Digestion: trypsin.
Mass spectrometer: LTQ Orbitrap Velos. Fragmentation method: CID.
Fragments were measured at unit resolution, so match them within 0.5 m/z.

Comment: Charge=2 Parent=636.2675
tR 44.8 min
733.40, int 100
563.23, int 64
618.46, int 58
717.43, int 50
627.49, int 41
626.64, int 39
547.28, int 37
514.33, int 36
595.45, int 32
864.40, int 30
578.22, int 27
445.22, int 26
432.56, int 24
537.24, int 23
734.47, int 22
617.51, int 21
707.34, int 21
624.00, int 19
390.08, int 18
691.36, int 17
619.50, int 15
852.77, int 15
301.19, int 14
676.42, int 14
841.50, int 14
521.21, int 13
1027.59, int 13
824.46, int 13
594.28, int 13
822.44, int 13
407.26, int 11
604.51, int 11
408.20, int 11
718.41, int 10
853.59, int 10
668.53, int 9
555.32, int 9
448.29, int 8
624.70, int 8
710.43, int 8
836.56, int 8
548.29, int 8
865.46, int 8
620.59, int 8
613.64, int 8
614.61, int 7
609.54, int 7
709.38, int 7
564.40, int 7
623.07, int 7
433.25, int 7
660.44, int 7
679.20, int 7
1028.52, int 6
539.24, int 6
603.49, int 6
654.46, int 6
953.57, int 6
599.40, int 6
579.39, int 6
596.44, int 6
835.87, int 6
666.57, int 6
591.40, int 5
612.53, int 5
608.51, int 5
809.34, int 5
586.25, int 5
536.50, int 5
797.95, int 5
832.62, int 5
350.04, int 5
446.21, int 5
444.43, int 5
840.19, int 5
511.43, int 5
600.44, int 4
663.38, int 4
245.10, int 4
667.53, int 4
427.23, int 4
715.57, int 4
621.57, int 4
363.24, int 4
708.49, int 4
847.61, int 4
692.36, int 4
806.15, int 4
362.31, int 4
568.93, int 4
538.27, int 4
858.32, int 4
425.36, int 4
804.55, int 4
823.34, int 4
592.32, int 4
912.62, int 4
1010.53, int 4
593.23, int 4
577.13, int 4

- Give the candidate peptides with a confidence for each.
  EDYMGLDM[+15.9949]GPK - near certain, 98%

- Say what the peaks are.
  301.19	y3
448.29	y4
563.23	y5
676.42	y6
733.40	y7
864.40	y8
1027.59	y9
514.33	y9^2
245.10	b2
539.24	b4
709.38	b6
824.46	b7
390.08	b3-H2O
521.21	b4-H2O
578.22	b5-H2O
691.36	b6-H2O
627.49	precursor-H2O^2
564.40	y5 isotope
579.39	b5-H2O isotope
692.36	b6-H2O isotope
734.47	y7 isotope
865.46	y8 isotope

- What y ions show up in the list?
  y3, y4, y5, y6, y7, y8 and y9.